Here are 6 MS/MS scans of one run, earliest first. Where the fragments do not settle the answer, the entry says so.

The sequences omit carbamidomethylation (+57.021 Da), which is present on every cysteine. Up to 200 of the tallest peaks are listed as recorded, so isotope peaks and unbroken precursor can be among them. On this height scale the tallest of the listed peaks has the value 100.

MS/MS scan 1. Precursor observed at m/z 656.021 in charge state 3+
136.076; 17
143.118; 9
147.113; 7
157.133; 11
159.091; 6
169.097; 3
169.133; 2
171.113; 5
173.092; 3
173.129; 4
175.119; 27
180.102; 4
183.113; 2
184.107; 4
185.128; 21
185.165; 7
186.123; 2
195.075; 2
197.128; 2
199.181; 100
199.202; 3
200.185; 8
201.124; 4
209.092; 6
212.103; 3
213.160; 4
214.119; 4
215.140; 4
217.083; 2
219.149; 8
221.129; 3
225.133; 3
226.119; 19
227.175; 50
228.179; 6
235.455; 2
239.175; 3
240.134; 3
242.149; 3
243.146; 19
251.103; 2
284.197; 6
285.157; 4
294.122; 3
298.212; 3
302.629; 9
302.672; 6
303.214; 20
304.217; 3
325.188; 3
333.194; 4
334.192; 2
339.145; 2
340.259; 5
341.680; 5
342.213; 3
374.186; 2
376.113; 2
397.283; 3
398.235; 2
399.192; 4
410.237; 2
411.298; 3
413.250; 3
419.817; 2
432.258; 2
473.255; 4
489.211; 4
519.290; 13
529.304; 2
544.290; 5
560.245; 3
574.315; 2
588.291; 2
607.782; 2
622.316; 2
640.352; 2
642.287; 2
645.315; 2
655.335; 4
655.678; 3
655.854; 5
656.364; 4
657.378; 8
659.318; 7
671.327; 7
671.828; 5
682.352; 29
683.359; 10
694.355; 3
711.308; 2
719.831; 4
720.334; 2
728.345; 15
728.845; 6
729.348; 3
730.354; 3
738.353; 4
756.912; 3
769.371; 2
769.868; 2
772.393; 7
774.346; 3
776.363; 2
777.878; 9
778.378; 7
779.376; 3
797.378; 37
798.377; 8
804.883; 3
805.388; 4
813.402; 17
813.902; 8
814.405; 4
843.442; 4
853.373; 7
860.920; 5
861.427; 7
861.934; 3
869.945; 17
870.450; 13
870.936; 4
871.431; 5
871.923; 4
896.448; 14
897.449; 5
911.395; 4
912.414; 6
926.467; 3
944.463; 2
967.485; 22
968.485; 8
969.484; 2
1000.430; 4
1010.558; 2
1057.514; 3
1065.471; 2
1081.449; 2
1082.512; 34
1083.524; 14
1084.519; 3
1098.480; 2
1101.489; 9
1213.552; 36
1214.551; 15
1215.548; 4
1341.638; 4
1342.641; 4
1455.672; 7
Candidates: {"LIIAVNKMDAVDYSEKR picked at isotope +1": "99%"}
Assigned peaks:
136.076,immonium Y
143.118,int AV-28
157.133,int IA-28
171.113,int AV
175.119,y1
185.128,int IA
186.123,int VN-28
199.181,a2
200.185,a2+i
214.119,int VN
217.083,int SE
227.175,b2
228.179,b2+i
243.146,int NK
251.103,int YS
284.197,int IAV
285.157,int AVN
298.212,int IIA
303.214,y2
304.217,y2+i
340.259,b3
341.680,y5(2+)
342.213,int VNK
374.186,int NKM
397.283,int IIAV
399.192,y6(2+)
411.298,b4
413.250,int AVNK
432.258,y3
473.255,int VNKM
489.211,int NKMD
519.290,y4
671.327,y11(2+)
671.828,y11(2+)+i
682.352,y5
683.359,y5+i
719.831,y12-17(2+)
720.334,y12-17(2+)+i
728.345,y12(2+)
728.845,y12(2+)+i
729.348,y12(2+)+2i
769.371,y13-17(2+)
769.868,y13-17(2+)+i
777.878,y13(2+)
778.378,y13(2+)+i
797.378,y6
798.377,y6+i
804.883,y14-17(2+)
805.388,y14-17(2+)+i
813.402,y14(2+)
813.902,y14(2+)+i
814.405,y14(2+)+2i
861.427,y15-17(2+)
861.934,y15-17(2+)+i
869.945,y15(2+)
870.450,y15(2+)+i
896.448,y7
897.449,y7+i
967.485,y8
968.485,y8+i
969.484,y8+2i
1082.512,y9
1083.524,y9+i
1084.519,y9+2i
1213.552,y10
1214.551,y10+i
1215.548,y10+2i
1341.638,y11
1342.641,y11+i

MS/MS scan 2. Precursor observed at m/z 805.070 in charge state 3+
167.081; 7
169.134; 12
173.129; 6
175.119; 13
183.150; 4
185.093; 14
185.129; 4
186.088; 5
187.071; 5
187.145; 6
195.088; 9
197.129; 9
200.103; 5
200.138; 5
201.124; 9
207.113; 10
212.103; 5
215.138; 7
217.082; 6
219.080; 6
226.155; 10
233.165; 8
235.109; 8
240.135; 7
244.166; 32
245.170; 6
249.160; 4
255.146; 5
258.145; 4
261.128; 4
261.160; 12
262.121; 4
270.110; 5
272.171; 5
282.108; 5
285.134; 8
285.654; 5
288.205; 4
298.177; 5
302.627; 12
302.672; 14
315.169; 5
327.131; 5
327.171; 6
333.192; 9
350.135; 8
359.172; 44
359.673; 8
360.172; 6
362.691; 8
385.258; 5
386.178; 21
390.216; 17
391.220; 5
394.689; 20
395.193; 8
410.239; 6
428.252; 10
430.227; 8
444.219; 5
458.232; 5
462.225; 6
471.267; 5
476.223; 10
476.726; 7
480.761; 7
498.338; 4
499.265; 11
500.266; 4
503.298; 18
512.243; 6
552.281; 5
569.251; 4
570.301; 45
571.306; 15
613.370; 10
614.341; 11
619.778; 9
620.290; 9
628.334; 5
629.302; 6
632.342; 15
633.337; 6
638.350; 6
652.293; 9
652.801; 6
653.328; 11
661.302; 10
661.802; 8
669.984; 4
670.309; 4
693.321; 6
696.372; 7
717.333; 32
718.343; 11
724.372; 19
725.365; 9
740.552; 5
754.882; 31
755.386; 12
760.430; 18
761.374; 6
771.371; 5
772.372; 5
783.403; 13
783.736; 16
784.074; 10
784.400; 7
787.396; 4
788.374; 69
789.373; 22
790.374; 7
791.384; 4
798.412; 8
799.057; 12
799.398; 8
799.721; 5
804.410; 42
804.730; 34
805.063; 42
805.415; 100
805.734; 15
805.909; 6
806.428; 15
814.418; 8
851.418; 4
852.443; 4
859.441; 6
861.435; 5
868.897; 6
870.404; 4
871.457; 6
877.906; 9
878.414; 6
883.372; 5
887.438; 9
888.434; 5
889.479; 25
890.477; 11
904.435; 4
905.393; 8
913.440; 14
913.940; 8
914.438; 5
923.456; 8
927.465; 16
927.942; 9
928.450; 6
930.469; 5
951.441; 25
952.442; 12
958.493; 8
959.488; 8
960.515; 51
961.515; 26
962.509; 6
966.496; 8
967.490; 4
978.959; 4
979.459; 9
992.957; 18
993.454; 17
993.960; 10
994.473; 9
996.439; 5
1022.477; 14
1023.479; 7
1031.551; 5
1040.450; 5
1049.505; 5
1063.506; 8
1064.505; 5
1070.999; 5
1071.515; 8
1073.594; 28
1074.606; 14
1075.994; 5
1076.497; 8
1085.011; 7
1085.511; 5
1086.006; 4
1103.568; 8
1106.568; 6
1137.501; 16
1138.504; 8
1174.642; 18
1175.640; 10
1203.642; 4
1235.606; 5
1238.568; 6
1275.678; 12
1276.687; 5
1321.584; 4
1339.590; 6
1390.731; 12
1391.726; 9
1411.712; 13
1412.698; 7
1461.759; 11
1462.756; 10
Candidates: {"RGGDIAM[Oxidation]AYADTTLAEKELGWK picked at isotope +1": "99%"}
Assigned peaks:
185.129,int IA
187.071,int AD
187.145,int TL-28
197.129,int TL-18
207.113,int AY-28
215.138,int TL
217.082,int DT
219.080,int AM[Oxidation]
235.109,int AY
240.135,int EK-18
258.145,int EK
285.654,b6(2+)
333.192,y2
350.135,int YAD
359.172,b7(2+)
359.673,b7(2+)+i
360.172,b7(2+)+2i
386.178,b4
390.216,y3
391.220,y3+i
394.689,b8(2+)
395.193,b8(2+)+i
428.252,int KELG
471.267,a5
476.223,b9(2+)
476.726,b9(2+)+i
480.761,y8(2+)
499.265,b5
500.266,b5+i
503.298,y4
552.281,b6-18
569.251,b11(2+)
570.301,b6
571.306,b6+i
619.778,b12(2+)
632.342,y5
638.350,y11(2+)
661.302,b13-18(2+)
661.802,b13-18(2+)+i
670.309,b13(2+)
717.333,b7
718.343,b7+i
724.372,b8-64
760.430,y6
783.403,parent-64(3+)
783.736,parent-64(3+)+i
784.074,parent-64(3+)+2i
788.374,b8
789.373,b8+i
790.374,b8+2i
791.384,b8+3i
799.057,parent-17(3+)
799.398,parent-17(3+)+i
804.730,parent(3+)
805.063,parent(3+)+i
871.457,y7-18
887.438,b9-64
888.434,b9-64+i
889.479,y7
890.477,y7+i
913.440,y16-17(2+)
913.940,y16-17(2+)+i
914.438,y16-17(2+)+2i
951.441,b9
952.442,b9+i
960.515,y8
961.515,y8+i
994.473,a10
1022.477,b10
1023.479,b10+i
1071.515,y19(2+)
1073.594,y9
1074.606,y9+i
1137.501,b11
1138.504,b11+i
1174.642,y10
1175.640,y10+i
1275.678,y11
1276.687,y11+i
1321.584,b13-18
1339.590,b13
1390.731,y12
1391.726,y12+i
1461.759,y13
1462.756,y13+i

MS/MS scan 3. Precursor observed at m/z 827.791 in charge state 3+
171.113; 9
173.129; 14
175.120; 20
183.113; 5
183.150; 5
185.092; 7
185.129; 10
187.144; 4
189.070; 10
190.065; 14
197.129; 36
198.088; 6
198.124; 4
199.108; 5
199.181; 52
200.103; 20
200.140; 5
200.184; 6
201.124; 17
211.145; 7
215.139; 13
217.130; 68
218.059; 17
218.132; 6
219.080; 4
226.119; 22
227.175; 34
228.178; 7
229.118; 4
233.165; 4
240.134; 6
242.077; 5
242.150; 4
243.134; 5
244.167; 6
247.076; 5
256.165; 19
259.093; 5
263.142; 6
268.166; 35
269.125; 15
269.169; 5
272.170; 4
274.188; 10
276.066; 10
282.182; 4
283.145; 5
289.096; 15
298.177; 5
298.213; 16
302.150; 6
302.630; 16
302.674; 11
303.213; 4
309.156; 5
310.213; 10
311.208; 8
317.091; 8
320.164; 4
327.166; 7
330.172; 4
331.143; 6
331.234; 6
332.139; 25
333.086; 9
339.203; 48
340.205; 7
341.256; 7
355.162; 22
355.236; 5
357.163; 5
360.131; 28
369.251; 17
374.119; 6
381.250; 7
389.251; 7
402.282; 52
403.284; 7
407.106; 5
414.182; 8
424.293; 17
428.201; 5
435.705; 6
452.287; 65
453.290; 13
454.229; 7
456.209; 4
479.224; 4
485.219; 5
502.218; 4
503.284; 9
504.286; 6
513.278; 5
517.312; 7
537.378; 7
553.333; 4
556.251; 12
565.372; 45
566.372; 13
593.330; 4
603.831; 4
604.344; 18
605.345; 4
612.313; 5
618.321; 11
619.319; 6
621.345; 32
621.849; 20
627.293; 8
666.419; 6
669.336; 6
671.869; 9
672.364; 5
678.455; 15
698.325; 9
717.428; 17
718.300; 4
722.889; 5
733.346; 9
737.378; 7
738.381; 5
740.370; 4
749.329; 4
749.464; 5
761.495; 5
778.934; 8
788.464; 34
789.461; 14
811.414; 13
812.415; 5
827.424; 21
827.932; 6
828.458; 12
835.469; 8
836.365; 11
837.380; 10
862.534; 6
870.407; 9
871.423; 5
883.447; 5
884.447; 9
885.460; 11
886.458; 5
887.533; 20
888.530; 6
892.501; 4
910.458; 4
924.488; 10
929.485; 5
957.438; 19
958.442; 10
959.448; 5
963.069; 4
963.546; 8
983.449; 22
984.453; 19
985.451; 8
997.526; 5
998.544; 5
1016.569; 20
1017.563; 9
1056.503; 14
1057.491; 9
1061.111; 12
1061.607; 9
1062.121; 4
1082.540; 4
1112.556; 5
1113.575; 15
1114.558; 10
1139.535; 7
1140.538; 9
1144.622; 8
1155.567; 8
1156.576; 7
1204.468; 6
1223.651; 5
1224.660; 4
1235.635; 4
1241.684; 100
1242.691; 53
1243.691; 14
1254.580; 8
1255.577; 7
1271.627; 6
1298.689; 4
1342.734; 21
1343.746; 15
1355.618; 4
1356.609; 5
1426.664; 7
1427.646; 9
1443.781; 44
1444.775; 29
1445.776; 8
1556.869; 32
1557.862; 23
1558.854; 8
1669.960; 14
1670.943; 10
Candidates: {"AAGCPVAALIITTPQEVALSDVRK picked at isotope +1": "99%"}
Assigned peaks:
200.103,b3
242.150,int VAA
256.165,int AAL
268.166,int PVA
269.169,int PVA+i
289.096,int AGC
298.213,int ALI
302.674,y5(2+)
303.213,y2
309.156,int TPQ-18
327.166,int TPQ
332.139,a4
339.203,int PVAA
340.205,int PVAA+i
355.162,int PQE
355.236,int VAAL
360.131,b4
369.251,int AALI
402.282,y3
403.284,y3+i
414.182,int GCPV
452.287,int PVAAL
453.290,int PVAAL+i
454.229,int PQEV
456.209,int TPQE
517.312,y4
556.251,b6
565.372,int PVAALI
566.372,int PVAALI+i
604.344,y5
605.345,y5+i
621.345,y11(2+)
621.849,y11(2+)+i
627.293,b7
671.869,y12(2+)
698.325,b8
717.428,y6
778.934,y14(2+)
788.464,y7
789.461,y7+i
811.414,b9
812.415,b9+i
835.469,y15(2+)
887.533,y8
888.530,y8+i
924.488,b10
963.069,y18(2+)
998.544,y9-18
1016.569,y9
1061.111,y20(2+)
1061.607,y20(2+)+i
1144.622,y10
1223.651,y11-18
1224.660,y11-18+i
1241.684,y11
1242.691,y11+i
1243.691,y11+2i
1342.734,y12
1343.746,y12+i
1443.781,y13
1444.775,y13+i
1445.776,y13+2i
1556.869,y14
1557.862,y14+i
1558.854,y14+2i
1669.960,y15

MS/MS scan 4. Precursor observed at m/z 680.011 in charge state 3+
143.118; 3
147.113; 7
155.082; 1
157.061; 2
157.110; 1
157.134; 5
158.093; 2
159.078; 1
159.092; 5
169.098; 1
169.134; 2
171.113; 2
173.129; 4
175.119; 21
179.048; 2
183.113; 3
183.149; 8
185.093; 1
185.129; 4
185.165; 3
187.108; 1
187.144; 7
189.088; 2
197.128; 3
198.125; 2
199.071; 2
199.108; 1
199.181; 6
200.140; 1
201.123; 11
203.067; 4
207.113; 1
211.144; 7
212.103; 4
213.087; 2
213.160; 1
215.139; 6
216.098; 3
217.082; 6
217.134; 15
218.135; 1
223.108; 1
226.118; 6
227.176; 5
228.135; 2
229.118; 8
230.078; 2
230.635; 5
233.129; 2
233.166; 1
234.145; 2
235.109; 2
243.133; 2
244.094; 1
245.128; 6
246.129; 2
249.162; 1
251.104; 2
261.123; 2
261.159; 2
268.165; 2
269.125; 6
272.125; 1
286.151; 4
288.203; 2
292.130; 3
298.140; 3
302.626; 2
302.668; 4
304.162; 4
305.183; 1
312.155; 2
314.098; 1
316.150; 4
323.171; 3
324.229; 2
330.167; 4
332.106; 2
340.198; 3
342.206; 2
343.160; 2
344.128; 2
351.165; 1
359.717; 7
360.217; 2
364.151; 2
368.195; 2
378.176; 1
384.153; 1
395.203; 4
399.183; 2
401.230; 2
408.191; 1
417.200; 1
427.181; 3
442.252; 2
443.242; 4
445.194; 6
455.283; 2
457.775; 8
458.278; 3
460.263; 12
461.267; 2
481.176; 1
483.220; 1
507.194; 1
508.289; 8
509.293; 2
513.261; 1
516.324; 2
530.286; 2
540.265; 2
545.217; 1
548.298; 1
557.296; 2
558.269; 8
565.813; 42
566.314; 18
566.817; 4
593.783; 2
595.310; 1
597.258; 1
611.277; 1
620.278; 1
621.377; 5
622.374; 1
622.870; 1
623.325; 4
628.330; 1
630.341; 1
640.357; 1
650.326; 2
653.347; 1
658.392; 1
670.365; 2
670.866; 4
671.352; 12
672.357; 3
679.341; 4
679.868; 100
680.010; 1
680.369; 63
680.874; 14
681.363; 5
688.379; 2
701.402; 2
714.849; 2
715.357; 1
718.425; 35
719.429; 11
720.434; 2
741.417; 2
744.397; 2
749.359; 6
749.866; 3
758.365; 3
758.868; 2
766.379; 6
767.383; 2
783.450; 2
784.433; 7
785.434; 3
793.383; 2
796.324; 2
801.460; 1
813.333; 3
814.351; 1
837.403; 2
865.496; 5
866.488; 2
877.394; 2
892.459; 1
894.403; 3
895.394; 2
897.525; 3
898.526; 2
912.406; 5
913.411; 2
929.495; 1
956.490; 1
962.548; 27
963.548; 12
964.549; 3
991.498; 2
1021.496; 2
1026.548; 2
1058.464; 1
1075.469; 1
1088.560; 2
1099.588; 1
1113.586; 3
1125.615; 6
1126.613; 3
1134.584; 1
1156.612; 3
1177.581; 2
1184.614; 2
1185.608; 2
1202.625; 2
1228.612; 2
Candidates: {"SDLNDPNGVYPFPLLGYR picked at isotope +1": "99%"}
Assigned peaks:
157.110,y1-18
158.093,y1-17
175.119,y1
203.067,b2
269.125,int PNG
298.140,b3-18
316.150,b3
324.229,int PLL
343.160,int DLN
359.717,y6(2+)
360.217,y6(2+)+i
368.195,int PNGV
378.176,y3-17
384.153,int DPNG
395.203,y3
408.191,int YPF
508.289,y4
509.293,y4+i
545.217,b5
621.377,y5
622.374,y5+i
701.402,y6-17
718.425,y6
719.429,y6+i
720.434,y6+2i
813.333,b8
865.496,y7
894.403,b9-18
912.406,b9
913.411,b9+i
962.548,y8
963.548,y8+i
964.549,y8+2i
1075.469,b10
1125.615,y9
1126.613,y9+i

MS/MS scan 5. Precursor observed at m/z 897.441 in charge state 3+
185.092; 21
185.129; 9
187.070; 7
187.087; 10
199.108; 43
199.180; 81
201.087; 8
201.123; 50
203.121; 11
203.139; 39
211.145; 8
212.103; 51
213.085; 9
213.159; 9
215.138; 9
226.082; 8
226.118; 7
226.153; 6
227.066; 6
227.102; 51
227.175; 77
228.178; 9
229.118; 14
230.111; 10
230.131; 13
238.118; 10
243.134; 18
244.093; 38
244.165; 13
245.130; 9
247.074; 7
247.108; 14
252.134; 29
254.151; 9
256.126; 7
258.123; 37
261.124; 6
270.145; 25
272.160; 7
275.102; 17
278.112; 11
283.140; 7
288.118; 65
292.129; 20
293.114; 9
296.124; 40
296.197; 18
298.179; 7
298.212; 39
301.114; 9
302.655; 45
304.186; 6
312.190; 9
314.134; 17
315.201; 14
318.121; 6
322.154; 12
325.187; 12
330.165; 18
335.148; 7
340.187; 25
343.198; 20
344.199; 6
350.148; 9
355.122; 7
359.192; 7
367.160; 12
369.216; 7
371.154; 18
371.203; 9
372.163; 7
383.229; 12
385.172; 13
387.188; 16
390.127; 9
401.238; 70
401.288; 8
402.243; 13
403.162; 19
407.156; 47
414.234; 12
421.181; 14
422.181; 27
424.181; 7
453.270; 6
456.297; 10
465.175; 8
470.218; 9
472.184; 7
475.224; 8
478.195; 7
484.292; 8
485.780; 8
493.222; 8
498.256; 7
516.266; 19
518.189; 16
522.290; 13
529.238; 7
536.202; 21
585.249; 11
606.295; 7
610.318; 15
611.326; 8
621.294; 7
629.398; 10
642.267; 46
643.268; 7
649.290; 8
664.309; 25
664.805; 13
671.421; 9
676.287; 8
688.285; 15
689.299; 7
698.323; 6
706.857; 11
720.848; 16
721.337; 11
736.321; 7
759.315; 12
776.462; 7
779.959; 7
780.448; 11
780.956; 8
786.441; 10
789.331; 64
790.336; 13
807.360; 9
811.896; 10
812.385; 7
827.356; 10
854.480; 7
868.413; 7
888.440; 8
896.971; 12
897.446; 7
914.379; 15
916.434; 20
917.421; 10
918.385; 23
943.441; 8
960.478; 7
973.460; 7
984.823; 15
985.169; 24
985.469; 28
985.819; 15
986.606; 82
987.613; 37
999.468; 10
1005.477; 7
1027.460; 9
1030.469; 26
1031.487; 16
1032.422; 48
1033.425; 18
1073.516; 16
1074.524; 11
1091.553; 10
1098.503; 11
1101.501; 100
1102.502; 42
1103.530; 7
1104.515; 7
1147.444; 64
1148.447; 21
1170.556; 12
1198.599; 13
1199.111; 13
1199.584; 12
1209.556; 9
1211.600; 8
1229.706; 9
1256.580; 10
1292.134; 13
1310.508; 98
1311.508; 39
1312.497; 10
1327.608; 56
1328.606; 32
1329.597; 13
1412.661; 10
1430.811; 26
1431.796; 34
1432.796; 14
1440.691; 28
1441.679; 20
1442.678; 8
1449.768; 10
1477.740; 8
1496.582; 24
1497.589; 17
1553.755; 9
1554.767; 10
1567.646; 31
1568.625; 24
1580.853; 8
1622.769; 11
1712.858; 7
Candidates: {"ASALASMFHGGAPEILSIEYQ[Deamidated]DPTAL": "50%", "ASALASMFHGGAPEILSIEYQDPTAL picked at isotope +1": "40%"}
Either deamidation, or the instrument picked a heavier isotope.
Assigned peaks, assuming the first:
185.129,y2-18
203.139,y2
212.103,b3-18
226.118,int GAP
230.111,b3
252.134,int PTA-18
254.151,int SAL-18
270.145,int PTA
272.160,int SAL
283.140,int GGAP
296.124,int DPT-18
304.186,y3
314.134,int DPT
315.201,a4
325.187,b4-18
330.165,int SIE
340.187,int PEI
343.198,b4
344.199,b4+i
383.229,y4-18
385.172,int DPTA
401.238,y4
402.243,y4+i
414.234,b5
453.270,int PEIL
498.256,y5-18
516.266,y5
664.309,b14(2+)
664.805,b14(2+)+i
720.848,b15(2+)
811.896,b17-18(2+)
888.440,a9
916.434,b9
973.460,b10
1030.469,b11
1073.516,a12
1074.524,a12+i
1101.501,b12
1102.502,b12+i
1327.608,b14
1328.606,b14+i
1440.691,b15

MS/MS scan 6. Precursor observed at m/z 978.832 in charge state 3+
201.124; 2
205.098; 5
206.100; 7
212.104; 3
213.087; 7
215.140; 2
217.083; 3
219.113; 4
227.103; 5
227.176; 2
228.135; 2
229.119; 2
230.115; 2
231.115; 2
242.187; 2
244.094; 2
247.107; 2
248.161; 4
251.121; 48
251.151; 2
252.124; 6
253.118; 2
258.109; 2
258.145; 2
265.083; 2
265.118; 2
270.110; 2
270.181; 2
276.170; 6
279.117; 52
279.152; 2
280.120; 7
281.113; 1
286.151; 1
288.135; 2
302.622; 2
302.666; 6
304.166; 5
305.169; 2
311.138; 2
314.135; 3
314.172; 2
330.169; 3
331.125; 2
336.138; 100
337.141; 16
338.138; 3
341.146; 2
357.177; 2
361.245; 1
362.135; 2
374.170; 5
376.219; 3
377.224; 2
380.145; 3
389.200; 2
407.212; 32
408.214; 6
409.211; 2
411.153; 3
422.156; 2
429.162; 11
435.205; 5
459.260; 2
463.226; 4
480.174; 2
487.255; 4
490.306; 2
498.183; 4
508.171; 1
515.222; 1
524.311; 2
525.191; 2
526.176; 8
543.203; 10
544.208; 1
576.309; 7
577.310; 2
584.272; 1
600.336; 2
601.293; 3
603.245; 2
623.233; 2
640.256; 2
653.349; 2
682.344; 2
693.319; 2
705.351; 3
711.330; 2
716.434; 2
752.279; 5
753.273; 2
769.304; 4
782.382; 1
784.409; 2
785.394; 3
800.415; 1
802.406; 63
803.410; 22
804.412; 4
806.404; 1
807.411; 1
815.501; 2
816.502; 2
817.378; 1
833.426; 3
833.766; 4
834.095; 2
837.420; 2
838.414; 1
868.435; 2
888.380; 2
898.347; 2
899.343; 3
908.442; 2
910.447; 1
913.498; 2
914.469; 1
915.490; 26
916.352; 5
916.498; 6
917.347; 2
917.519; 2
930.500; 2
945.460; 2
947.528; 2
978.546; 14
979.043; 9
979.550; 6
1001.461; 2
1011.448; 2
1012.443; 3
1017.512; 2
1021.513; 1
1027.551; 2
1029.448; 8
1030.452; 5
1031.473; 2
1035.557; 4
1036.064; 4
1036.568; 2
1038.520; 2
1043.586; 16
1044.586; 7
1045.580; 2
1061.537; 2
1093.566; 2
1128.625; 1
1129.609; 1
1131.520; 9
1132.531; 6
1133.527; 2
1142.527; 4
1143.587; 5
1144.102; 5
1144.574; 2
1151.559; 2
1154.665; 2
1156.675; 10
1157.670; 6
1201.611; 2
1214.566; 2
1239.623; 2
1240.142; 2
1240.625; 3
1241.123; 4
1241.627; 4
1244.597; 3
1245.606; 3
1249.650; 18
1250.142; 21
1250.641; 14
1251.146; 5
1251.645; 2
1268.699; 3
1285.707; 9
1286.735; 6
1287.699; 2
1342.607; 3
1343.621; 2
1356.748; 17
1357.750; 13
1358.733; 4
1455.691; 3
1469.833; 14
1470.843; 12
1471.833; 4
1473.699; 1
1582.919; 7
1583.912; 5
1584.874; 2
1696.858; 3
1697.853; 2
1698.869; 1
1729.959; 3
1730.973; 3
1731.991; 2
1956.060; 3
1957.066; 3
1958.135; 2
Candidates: {"MFGVPDTDNPEFIIAELKLPELSNSR picked at isotope +2": "99%"}
Assigned peaks:
201.124,int LS
205.098,int FG
212.104,int NP
213.087,int PD
217.083,int DT
227.103,int PE
227.176,int II
242.187,int LK
251.121,a2
252.124,a2+i
279.117,b2
280.120,b2+i
304.166,int FGV
305.169,int FGV+i
314.135,int PDT
314.172,int IAE
330.169,int ELS
331.125,int TDN
336.138,b3
337.141,b3+i
341.146,int NPE
374.170,int PEF
407.212,a4
408.214,a4+i
429.162,int PDTD
435.205,b4
463.226,y4
487.255,int PEFI
543.203,int PDTDN
544.208,int PDTDN+i
576.309,y5
577.310,y5+i
600.336,int PEFII
640.256,int PDTDNP
705.351,y6
802.406,y7
803.410,y7+i
804.412,y7+2i
915.490,y8
916.498,y8+i
1035.557,y18(2+)
1036.064,y18(2+)+i
1036.568,y18(2+)+2i
1043.586,y9
1044.586,y9+i
1143.587,y20(2+)
1156.675,y10
1157.670,y10+i
1240.625,y22-18(2+)
1241.123,y22-18(2+)+i
1241.627,y22-18(2+)+2i
1249.650,y22(2+)
1250.142,y22(2+)+i
1250.641,y22(2+)+2i
1251.146,y22(2+)+3i
1268.699,y11-17
1285.707,y11
1356.748,y12
1357.750,y12+i
1469.833,y13
1470.843,y13+i
1582.919,y14
1583.912,y14+i
1956.060,y17
1957.066,y17+i

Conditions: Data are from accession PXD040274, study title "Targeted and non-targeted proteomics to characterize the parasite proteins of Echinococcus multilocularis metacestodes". Sample from Echinococcus multilocularis. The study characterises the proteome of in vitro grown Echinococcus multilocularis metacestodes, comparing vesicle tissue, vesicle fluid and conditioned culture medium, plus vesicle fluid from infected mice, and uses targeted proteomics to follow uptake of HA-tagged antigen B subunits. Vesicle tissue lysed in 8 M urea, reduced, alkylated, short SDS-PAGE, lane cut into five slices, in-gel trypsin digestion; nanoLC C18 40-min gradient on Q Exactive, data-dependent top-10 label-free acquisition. Experimental condition: material: metacestode vesicle tissue; method: nanoLC C18, Q Exactive, data-dependent label-free. Proteins were digested with trypsin. The data were collected using HCD fragmentation.